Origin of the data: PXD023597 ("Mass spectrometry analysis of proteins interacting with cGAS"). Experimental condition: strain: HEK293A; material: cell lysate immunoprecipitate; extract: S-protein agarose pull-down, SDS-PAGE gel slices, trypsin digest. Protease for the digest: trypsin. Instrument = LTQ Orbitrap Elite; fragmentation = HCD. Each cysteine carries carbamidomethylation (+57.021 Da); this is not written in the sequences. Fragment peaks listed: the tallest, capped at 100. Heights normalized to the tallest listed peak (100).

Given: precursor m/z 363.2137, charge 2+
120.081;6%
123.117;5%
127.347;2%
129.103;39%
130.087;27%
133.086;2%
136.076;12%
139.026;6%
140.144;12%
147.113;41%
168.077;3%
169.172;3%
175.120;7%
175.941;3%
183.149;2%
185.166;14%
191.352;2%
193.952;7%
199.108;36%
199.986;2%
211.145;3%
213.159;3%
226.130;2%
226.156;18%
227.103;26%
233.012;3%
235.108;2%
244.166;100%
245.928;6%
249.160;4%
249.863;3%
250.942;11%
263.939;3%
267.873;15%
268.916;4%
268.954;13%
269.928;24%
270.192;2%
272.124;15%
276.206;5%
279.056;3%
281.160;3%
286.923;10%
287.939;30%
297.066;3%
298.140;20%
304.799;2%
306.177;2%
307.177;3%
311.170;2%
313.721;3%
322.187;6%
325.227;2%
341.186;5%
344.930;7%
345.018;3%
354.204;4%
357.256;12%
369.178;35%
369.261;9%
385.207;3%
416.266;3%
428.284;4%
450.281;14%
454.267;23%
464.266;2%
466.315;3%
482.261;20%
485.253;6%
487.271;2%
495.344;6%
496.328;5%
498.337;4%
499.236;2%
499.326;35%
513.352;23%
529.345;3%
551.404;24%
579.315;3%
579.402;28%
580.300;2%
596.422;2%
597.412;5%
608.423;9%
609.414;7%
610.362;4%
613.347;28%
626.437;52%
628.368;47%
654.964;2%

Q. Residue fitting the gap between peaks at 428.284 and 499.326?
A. The residue matching the gap of 71.042 is alanine (A), residue mass 71.037.

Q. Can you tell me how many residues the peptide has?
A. Length: 7 residues.

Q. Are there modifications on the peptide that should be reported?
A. No, nothing to report.

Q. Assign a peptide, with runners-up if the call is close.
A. PEAALPK, high

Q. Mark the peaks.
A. 129.103 (y1-H2O) | 130.087 (y1-NH3) | 147.113 (y1) | 183.149 (internal-LP-CO) | 199.108 (a2) | 211.145 (internal-LP) | 226.156 (y2-H2O) | 227.103 (b2) | 244.166 (y2) | 272.124 (internal-EAA) | 298.140 (b3) | 306.177 (y6-NH3^2) | 341.186 (a4) | 369.178 (b4) | 385.207 (internal-EAAL) | 428.284 (y4) | 454.267 (a5) | 482.261 (b5) | 499.326 (y5) | 579.315 (b6) | 610.362 (y6-H2O) | 628.368 (y6)